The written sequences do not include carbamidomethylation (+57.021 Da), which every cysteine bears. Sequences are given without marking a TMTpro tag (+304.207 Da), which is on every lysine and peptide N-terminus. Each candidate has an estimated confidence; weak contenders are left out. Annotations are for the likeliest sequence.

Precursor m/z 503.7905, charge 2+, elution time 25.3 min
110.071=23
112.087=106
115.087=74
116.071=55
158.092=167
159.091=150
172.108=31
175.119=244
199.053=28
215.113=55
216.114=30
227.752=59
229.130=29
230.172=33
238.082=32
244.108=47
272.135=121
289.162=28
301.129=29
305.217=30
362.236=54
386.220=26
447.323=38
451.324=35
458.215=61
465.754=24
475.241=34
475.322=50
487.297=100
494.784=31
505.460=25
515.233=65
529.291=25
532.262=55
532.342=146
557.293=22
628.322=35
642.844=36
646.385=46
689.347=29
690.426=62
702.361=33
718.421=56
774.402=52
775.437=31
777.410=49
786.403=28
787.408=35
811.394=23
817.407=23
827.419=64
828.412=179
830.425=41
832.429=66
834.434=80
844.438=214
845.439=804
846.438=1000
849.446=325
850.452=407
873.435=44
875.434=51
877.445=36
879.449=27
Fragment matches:
- 175.119: y1
- 158.092: y1-NH3
- 159.091: immonium W
- 532.342: b3
- 272.135: y3-NH3
- 112.087: immonium R-NH3
- 515.233: y5-NH3
- 690.426: a4
- 458.215: y4-NH3
- 718.421: b4
- 215.113: y2-NH3
- 532.262: y5
- 362.236: b1
- 475.322: b2
- 447.323: a2
- 628.322: y6-NH3
- 475.241: y4
- 775.437: b5
- 494.784: p-H2O^2
- 305.217: whole tag
- 301.129: GWG internal
- 289.162: y3
Suggested sequence: GLGWGGR
Reliability: 0.99
Modified residues: only the fixed ones
Chemical formula: C39[13C]7H72N12[15N]2O11
Intensity explained: 27%
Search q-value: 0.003

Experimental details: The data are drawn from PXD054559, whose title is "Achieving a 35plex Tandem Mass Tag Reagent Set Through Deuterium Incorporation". Sample: Homo sapiens. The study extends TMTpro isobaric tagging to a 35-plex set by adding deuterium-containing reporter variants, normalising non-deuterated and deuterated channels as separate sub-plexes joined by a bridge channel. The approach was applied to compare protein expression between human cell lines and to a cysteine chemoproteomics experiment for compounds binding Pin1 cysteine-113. Sample details: material: cells. The digesting enzyme was trypsin. Ions fragmented via HCD.